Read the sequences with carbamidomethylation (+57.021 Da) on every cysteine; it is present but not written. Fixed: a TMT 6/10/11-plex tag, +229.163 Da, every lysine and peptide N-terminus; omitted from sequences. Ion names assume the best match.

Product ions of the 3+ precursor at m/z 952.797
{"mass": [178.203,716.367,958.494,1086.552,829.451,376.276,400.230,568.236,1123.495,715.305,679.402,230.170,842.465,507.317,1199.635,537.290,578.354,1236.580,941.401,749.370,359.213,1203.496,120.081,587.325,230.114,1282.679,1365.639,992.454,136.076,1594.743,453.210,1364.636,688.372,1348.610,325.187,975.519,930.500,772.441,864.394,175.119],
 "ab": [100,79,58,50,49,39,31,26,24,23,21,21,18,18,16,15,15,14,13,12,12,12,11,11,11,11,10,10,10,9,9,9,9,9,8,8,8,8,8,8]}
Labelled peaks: y1 = 175.119, y3 = 400.230, y4 = 537.290, b1 = 359.213, b3 = 587.325, b4 = 716.367, b5 = 829.451, b6 = 958.494, b7 = 1086.552, b8 = 1199.635, y9-CH4SO = 1123.495, y10-CH4SO = 1236.580, y11-CH4SO = 1364.636, b9-H2O = 1282.679, a4 = 688.372, a6 = 930.500, TQ internal = 230.114, intact tag = 230.170, y11-CH4SO iso1 = 1365.639
Peptide call: EVEELEQLTQQLM[+15.9949]QDMEHPQR (50%); EVEELEQLTQQLMQDM[+15.9949]EHPQR (45%)
The site of the modification is ambiguous.

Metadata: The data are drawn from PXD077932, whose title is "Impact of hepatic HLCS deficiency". Origin (species): Mus musculus. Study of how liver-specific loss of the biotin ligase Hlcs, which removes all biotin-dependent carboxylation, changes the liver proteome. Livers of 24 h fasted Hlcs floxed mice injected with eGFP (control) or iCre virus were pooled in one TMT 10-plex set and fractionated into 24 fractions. Conditions of this sample: run type: fraction series; material: liver; genotype: Hlcs floxed; time: 24 h fasted; tmt mix: eGFP-injected control and iCre-injected Hlcs liver knockout; fraction: 17. Enzyme: trypsin. Run on Orbitrap Fusion Lumos, fragmented with HCD.